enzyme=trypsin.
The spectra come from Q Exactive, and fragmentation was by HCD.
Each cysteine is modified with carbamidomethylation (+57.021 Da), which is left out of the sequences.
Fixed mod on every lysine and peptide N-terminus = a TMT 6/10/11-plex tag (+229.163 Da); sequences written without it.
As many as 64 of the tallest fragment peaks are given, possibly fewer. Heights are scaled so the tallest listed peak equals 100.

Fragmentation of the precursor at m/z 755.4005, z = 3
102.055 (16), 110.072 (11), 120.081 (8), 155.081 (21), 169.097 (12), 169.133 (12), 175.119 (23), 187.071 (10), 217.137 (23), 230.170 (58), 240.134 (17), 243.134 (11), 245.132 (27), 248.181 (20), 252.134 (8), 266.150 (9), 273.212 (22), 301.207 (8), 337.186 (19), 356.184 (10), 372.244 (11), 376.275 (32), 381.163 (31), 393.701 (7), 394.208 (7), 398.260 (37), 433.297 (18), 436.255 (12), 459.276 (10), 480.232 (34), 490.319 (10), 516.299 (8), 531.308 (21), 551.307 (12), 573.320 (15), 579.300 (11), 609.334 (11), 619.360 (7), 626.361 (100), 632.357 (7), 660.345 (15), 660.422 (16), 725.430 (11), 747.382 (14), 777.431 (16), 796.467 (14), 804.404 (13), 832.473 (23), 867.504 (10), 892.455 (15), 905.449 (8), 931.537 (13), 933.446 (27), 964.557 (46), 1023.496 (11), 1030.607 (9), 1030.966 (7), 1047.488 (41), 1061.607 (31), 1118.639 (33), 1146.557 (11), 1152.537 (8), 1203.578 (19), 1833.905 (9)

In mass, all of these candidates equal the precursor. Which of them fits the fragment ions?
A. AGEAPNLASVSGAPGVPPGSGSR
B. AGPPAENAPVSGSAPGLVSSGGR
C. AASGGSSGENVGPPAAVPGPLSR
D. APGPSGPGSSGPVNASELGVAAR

The answer is C, AASGGSSGENVGPPAAVPGPLSR.

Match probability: 99%
Assignments: 175.12: y1+; 626.36: y6+; 725.43: y7+; 796.47: y8+; 867.50: y9+; 964.56: y10+; 1061.61: y11+; 531.31: y11++; 1118.64: y12+; 301.21: b1+; 372.24: b2+; 459.28: b3+; 516.30: b4+; 573.32: b5+; 660.35: b6+; 747.38: b7+; 804.40: b8+; 933.45: b9+; 1047.49: b10+; 1146.56: b11+; 1203.58: b12+; 609.33: y6-NH3+; 551.31: y12-NH3++; 273.21: a1+; 632.36: a6+; 905.45: a9+; 155.08: internal-GP; 169.10: internal-PA; 187.07: internal-GE; 240.13: internal-PAA; 252.13: internal-GPP; 266.15: internal-PPA; 337.19: internal-PPAA; 436.26: internal-PPAAV; 102.06: immonium E; 230.17: whole tag